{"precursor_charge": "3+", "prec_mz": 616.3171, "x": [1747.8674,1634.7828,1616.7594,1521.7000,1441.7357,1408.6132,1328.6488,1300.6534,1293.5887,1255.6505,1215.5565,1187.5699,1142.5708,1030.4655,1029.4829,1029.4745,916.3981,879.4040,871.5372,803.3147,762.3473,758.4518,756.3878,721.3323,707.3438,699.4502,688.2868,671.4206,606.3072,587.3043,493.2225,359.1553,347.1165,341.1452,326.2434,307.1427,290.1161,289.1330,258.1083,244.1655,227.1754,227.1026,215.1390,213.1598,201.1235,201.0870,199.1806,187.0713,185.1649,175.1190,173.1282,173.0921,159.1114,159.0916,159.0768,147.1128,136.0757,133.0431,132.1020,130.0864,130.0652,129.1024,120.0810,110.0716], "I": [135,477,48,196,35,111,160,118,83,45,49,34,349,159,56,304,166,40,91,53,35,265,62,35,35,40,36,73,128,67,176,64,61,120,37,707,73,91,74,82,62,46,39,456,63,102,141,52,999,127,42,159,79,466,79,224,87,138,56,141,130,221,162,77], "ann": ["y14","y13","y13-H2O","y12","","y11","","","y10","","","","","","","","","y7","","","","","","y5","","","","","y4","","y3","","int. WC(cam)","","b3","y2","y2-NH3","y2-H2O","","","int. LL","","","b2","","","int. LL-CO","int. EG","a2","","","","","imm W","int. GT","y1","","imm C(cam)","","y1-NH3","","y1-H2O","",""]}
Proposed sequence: VLLLDREEGTDLWC(cam)K
Confidence: 0.99
Molecular formula: C81H131N21O26S; Precursor error: -0.0 ppm; Explained intensity: 59%; Backbone bonds with an ion: 11 of 14; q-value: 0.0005; Residues whose order the peaks leave open: R6-E8, G9-T10

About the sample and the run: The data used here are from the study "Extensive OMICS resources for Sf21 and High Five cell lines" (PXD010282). The study covers Spodoptera frugiperda and Trichoplusia ni. The sample: strain: Sf21; material: cells; extract: tryptic peptides, high pH reversed-phase prefractionated; method: MaxQuant Andromeda peak list, HCD FTMS. Cleavage enzyme: trypsin. Multiply charged fragments may be listed at their singly charged m/z, since the data were charge-deconvoluted.